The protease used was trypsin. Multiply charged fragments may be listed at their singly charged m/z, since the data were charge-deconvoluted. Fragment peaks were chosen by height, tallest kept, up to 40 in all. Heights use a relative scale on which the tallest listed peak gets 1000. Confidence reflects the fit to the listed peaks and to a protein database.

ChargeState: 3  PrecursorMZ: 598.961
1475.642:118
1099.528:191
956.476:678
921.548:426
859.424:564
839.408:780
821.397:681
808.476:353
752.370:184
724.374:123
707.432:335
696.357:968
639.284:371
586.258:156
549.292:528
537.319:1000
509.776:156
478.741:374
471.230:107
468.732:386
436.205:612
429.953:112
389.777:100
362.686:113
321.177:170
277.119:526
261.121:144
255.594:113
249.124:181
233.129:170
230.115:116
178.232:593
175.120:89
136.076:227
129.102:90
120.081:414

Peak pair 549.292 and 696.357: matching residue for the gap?
The separation is 147.065, consistent with phenylalanine (F) at residue mass 147.068.

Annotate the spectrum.
321.18 y3 +SSK, 436.21 y4 +N[+0.9840], 549.29 y5 +I, 696.36 y6 +F, 859.42 y7 +Y, 956.48 y8 +P, 478.74 y8++, 639.28 b5, 752.37 b6 +I, 839.41 b7 +S, 468.73 b8++ +P, 1099.53 b9 +Y, 129.10 y1-H2O, 821.40 b7-H2O, 120.08 immonium F, 136.08 immonium Y

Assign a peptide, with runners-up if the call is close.
FDRGYISPYFIN[+0.9840]SSK
Probability correct: 99%

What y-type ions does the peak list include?
y3, y4, y5, y6, y7 and y8.